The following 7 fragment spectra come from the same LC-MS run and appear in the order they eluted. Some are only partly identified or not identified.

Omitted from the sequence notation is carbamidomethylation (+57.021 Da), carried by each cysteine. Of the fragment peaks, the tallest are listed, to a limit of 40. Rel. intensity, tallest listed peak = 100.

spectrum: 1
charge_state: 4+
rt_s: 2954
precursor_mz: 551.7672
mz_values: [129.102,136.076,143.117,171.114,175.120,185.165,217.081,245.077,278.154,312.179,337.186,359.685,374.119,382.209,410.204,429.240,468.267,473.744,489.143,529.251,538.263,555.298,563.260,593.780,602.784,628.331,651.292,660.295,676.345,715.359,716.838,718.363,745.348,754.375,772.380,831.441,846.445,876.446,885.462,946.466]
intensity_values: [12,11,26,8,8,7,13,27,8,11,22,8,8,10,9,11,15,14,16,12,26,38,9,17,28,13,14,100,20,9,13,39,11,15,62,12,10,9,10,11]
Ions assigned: y1 175.120, y2 312.179, y4 468.267, y5 555.298, y5++ 278.154, y6 718.363, y6++ 359.685, y7 831.441, y8 946.466, y8++ 473.744, y9++ 538.263, y10++ 602.784, y11++ 660.295, y12++ 716.838, y13++ 745.348, b2 171.114, b6 628.331, b7 715.359, b8 772.380, b9 885.462, y9-H2O++ 529.251, y10-H2O++ 593.780, y11-H2O++ 651.292, b8-H2O 754.375, a2 143.117, DE-CO internal 217.081, DE internal 245.077, DEE internal 374.119, DEED internal 489.143, imm Y 136.076
Matches: {"GLKVDDSGLDEEDLYSGVHR": 0.99}
Elemental formula: C93H146N26O36 | Mass error: +0.2 ppm

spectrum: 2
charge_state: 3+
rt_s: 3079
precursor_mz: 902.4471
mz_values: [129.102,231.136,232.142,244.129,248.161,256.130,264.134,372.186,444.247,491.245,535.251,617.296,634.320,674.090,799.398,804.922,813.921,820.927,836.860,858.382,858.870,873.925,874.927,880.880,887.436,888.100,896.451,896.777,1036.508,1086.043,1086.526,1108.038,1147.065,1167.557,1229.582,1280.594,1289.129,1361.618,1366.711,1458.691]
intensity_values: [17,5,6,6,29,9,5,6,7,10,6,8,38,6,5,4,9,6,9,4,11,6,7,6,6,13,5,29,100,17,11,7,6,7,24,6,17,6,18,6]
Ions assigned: y2 248.161, y4 491.245, y15++ 873.925, y18++ 1036.508, y19++ 1086.043, y20++ 1167.557, y22++ 1289.129, b2 244.129, b3 372.186, b4 535.251, b5 634.320, b19++ 1108.038, b21++ 1229.582, y1-H2O 129.102, y2-NH3 231.136, y22-NH3++ 1280.594, b5-NH3 617.296, precursor-H2O+++ 896.451, precursor-NH3+++ 896.777
Matches: {"KDQYVPEVSELEVDRVNVDQDTK": 0.90}
Elemental formula: C115H185N31O44 | Mass error: +0.1 ppm

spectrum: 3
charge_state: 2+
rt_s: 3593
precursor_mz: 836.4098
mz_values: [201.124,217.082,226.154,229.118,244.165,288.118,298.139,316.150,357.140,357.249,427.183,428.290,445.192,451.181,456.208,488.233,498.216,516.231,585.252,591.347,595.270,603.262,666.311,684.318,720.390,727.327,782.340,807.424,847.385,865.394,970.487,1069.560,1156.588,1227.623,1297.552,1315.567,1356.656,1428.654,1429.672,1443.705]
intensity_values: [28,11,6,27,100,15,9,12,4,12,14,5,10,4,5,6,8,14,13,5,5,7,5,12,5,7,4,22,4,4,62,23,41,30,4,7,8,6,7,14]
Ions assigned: y2 244.165, y3 357.249, y4 428.290, y5 591.347, y6 720.390, y7 807.424, y8 970.487, y9 1069.560, y10 1156.588, y11 1227.623, y12 1356.656, y13 1443.705, b2 229.118, b3 316.150, b4 445.192, b5 516.231, b6 603.262, b8 865.394, b12 1315.567, b13 1428.654, y2-H2O 226.154, b3-H2O 298.139, b4-H2O 427.183, b5-H2O 498.216, b6-H2O 585.252, b7-H2O 684.318, b8-H2O 847.385, b12-H2O 1297.552, a2 201.124, a5 488.233, SE internal 217.082, SEA internal 288.118, SEYA internal 451.181
Matches: {"DLSEASVYSEYAIPK": 0.99}
Elemental formula: C75H114N16O27 | Mass error: +0.7 ppm

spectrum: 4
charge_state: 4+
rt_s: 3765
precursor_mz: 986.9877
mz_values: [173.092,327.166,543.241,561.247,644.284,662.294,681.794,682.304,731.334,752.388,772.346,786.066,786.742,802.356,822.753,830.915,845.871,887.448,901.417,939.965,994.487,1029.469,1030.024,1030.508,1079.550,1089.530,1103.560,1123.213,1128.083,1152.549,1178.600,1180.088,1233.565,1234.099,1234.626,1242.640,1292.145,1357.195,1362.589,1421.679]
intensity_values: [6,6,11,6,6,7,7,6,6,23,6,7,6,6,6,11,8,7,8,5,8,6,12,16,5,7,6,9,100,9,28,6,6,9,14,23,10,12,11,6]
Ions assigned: y14++ 830.915, y15++ 887.448, y17++ 994.487, y18++ 1030.024, y19++ 1079.550, y20++ 1128.083, y20+++ 752.388, y21++ 1178.600, y21+++ 786.066, y22++ 1242.640, y23++ 1292.145, b2 173.092, b6 561.247, b7 662.294, b13 1233.565, b14 1362.589, y22-NH3++ 1234.099, b4-H2O 327.166, b6-H2O 543.241, b7-H2O 644.284, b9-H2O 802.356, b10-H2O 901.417
Matches: {"ATTASETGTVNAEEVQTPVADVIGSLNHPPFEEHLQR": 0.90}
Elemental formula: C169H266N48O61 | Mass error: +0.7 ppm

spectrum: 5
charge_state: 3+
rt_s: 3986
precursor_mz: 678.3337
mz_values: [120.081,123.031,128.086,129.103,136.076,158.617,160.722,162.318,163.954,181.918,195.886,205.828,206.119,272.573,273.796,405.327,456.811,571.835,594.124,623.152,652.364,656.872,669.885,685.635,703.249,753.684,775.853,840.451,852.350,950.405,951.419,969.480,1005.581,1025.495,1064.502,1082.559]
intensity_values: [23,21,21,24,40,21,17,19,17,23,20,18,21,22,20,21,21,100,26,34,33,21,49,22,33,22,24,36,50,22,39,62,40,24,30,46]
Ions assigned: y6 652.364, y8 840.451, y9 969.480, b8 852.350, b9 951.419, b10 1064.502, y1-H2O 129.103, imm F 120.081, imm Y 136.076
Matches: {"WSASGAEYVIESTGVFTTK": 0.90}
Elemental formula: C92H137N21O31 | Mass error: +0.2 ppm

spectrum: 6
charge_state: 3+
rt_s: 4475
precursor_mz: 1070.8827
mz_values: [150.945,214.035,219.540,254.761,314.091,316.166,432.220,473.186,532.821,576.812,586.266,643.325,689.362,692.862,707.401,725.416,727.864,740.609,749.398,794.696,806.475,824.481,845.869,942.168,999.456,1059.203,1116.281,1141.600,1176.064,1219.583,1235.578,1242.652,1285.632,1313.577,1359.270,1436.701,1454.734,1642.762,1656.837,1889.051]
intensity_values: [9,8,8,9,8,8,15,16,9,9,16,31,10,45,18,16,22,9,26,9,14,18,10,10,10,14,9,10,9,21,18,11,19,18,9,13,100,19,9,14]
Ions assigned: y4 432.220, y11 1141.600, y12 1242.652, y14 1454.734, y14++ 727.864, b3 316.166, b13 1285.632, y14-H2O 1436.701
Matches: {"MLATLQGVDAVDAVLASTPDTPSPMIAINGNK": 0.60}

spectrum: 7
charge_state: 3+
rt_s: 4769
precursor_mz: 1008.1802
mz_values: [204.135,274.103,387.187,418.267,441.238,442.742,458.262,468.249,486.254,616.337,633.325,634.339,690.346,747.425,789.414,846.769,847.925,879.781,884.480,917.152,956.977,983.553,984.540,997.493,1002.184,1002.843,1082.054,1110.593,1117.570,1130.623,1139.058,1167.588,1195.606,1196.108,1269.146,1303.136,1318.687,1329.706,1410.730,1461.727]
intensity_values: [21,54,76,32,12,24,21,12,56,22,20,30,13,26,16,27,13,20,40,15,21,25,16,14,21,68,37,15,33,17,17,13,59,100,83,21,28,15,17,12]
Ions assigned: y2 204.135, y4 418.267, y6 634.339, y7 747.425, y8 884.480, y8++ 442.742, y9 983.553, y10 1130.623, y11++ 616.337, y15++ 847.925, y17++ 956.977, y19++ 1082.054, y20++ 1117.570, y22++ 1195.606, y23++ 1269.146, y24++ 1318.687, y25+++ 917.152, b3 274.103, b4 387.187, b5 486.254, b6 633.325, b7 690.346, b8 789.414, b11 1110.593, b24++ 1303.136, b5-H2O 468.249, a5 458.262, precursor-H2O+++ 1002.184, y22++ isotope 1196.108
Matches: {"SGELVFGVAHIFASFNDTFVHITDLTGK": 0.99}
Elemental formula: C140H208N34O41 | Mass error: -1.6 ppm

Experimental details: The sample material stems from Schizosaccharomyces pombe. The study asks which proteins associate with the essential fission yeast G-patch protein Cwf28, to place it within the spliceosome. Native Cwf28-containing complexes were isolated by tandem affinity purification from a TAP-tagged strain and identified by LC-MS/MS. Two biological replicates were each measured in technical duplicate, with no control pulldown. Sample details: strain: h- cwf28-TAP::KanMX4; genotype: Cwf28 C-terminally TAP-tagged; material: tandem affinity purification eluate from cells; treatment: bait: Cwf28-TAP; medium: YE + 5S, 32 °C; extract: tandem affinity purification, tryptic digest. enzyme=trypsin. Instrument: LTQ Orbitrap Elite, HCD.